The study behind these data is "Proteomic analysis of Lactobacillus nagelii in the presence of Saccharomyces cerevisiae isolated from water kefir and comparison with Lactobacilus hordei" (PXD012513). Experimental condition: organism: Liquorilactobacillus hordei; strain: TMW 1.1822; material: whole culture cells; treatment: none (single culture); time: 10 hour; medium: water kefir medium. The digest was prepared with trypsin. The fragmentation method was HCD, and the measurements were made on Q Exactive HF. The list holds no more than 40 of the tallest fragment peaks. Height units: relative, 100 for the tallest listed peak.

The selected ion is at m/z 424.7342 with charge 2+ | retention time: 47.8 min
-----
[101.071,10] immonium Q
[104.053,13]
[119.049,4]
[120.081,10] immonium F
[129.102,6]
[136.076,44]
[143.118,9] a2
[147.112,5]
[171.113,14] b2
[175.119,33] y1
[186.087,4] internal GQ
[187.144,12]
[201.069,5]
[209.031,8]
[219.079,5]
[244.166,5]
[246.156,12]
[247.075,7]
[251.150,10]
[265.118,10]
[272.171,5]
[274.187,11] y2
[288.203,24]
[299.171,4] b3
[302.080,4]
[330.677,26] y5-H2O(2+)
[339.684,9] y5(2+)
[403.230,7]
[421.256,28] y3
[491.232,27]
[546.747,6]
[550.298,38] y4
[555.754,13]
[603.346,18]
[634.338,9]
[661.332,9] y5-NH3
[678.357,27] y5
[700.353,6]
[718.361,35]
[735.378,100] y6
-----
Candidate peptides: {"LGQEFVR": "99%"}
Chemical formula: C38H61N11O11
Explained intensity: 52%
Bond coverage: 6 of 6
From protein: Xanthine phosphoribosyltransferase (xpt, A0A3S6QMK0)
Organism: Liquorilactobacillus hordei
Residues the ladder does not order: none